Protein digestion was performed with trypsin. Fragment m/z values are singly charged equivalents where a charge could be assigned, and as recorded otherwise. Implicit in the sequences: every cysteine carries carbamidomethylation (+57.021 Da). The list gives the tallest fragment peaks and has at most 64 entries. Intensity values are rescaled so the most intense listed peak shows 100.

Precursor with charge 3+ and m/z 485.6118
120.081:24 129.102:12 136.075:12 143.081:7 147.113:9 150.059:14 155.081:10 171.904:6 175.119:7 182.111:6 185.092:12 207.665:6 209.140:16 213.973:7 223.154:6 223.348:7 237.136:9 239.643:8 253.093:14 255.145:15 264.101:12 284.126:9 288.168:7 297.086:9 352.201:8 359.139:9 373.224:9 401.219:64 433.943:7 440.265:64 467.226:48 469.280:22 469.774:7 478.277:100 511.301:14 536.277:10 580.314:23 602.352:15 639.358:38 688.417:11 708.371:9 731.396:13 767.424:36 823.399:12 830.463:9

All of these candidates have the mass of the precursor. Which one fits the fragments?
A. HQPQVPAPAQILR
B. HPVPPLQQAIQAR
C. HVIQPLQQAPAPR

The peptide is HVIQPLQQAPAPR (C). Count the b and y ions that match: 1 for A, 1 for B and 10 for C.

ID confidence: very high
Labelled peaks:
mz,ion
175.119,y1
209.140,a2
237.136,b2
239.643,b4²⁺
255.145,y2-NH3
288.168,b5²⁺
440.265,y4
478.277,b4
511.301,y5
639.358,y6
688.417,b6
767.424,y7